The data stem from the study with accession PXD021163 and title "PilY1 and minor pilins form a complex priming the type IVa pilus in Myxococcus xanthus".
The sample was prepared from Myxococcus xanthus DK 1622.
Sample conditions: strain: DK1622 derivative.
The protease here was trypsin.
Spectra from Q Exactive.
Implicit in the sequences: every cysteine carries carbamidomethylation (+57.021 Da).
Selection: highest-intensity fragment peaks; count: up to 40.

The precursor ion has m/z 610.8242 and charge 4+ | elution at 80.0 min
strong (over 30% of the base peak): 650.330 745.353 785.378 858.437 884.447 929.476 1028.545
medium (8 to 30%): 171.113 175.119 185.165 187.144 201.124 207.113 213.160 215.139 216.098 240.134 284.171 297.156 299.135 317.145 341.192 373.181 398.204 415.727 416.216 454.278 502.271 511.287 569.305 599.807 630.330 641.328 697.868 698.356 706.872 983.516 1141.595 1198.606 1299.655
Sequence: KEMLQDIAVLTGGTVVSEDLGHK [99%]
Modified residues: none
Calculated monoisotopic mass: 2439.2679 Da
Error: -0.1 ppm
Protein: Chaperonin GroEL 1 (groEL1, Q1D3Y5)
Protein's organism: Myxococcus xanthus
Stretches of unproven order: K1-L4, G13-T14, S17-E18, H22-K23
Fragment assignments:
  171.11 int. AV
  185.17 int. VL-CO
  187.14 int. LT-CO
  201.12 int. TV
  213.16 int. VL
  215.14 int. LT
  216.10 int. TGG
  240.13 b2-H2O+
  284.17 y2+
  317.15 int. TGGT
  341.19 y3+
  373.18 b6++
  454.28 y4+
  502.27 b4+
  569.31 y5+
  599.81 y12++
  630.33 b5+
  641.33 y13-H2O++
  650.33 y13++
  697.87 y14-H2O++
  706.87 y14++
  745.35 b6+
  785.38 y7+
  858.44 b7+
  884.45 y8+
  929.48 b8+
  983.52 y9+
  1028.55 b9+
  1141.60 y11+
  1198.61 y12+
  1299.66 y13+